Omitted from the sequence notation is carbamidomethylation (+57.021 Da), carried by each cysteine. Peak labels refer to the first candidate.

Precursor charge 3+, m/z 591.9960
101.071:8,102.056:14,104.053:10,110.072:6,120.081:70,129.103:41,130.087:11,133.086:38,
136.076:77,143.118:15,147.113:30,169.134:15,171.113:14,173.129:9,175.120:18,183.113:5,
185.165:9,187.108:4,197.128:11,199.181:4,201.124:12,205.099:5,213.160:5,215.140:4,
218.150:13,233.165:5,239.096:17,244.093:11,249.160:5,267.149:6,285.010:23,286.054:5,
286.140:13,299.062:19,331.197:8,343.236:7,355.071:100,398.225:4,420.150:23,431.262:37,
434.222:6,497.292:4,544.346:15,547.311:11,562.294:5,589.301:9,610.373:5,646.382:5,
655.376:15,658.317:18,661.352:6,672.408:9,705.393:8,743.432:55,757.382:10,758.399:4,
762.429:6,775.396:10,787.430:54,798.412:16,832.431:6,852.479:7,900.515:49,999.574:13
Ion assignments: 147.113 -> y1+ +K; 218.150 -> y2+ +A; 431.262 -> y5+ +GGV; 544.346 -> y6+ +L; 672.408 -> y7+ +Q; 787.430 -> y8+ +D; 900.515 -> y9+ +L; 171.113 -> b2+ +IG; 286.140 -> b3+ +D; 589.301 -> b6+ +FGV; 775.396 -> b8+ +SV; 129.103 -> y1-H2O+; 130.087 -> y1-NH3+; 201.124 -> y2-NH3+; 655.376 -> y7-NH3+; 658.317 -> b7-H2O+; 757.382 -> b8-H2O+; 143.118 -> a2+; 101.071 -> imm Q; 120.081 -> imm F
Putative peptide: IGDFGVSVVLDQLGGVAK (confident, 99%)
Chemical formula: C80H132N20O25
Theoretical neutral mass: 1772.9672 Da
Protein match: non-specific serine/threonine protein kinase (25N14.205, Q586J4)
Protein positions: 168-185
Species: Trypanosoma brucei
Measured neutral mass: 1772.966 Da
Residues whose order the peaks leave open: I1-G2, F4-V6, S7-V8, G14-V16

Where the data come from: This one is from Trypanosoma brucei. The sample: material: cells; time: bloodstream form. The digest was prepared with trypsin. Analysis was carried out on Q Exactive. Processing: isotope clusters collapsed and converted to charge 1; other peaks left as measured.